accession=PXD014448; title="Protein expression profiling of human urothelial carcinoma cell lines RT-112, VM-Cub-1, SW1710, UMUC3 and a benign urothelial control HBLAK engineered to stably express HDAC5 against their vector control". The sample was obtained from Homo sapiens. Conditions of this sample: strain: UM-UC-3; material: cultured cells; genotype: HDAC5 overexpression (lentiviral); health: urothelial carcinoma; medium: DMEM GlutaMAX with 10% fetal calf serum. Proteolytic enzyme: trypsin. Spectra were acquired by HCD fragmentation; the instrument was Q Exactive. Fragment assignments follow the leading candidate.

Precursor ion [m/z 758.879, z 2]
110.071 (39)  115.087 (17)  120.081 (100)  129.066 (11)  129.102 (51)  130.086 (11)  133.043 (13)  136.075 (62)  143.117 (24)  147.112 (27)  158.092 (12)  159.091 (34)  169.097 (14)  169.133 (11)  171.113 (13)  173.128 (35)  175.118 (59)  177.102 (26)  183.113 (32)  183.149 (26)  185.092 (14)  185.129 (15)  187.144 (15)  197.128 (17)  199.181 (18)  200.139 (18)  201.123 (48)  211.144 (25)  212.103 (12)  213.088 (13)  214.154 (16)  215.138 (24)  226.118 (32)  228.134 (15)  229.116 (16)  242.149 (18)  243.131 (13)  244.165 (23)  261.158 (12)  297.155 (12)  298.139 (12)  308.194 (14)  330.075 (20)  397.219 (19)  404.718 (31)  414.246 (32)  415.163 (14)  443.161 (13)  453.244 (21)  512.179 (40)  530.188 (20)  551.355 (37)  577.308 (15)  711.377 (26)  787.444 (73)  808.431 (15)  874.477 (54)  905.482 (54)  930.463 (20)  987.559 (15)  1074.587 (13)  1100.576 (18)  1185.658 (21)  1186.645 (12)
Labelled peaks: 175.118 y1, 414.246 y4, 577.308 y5, 787.444 y7, 874.477 y8, 987.559 y9, 1074.587 y10, 330.075 b3, 443.161 b4, 530.188 b5, 158.092 y1-17, 397.219 y4-17, 512.179 b5-18, 415.163 a4, 136.075 imm Y
Top hit: C[+39.9949]ADLSLSPIYPAAR
Match confidence: 70%
Alternative assignments: other [30%]
Precursor neutral mass: 1515.743 Da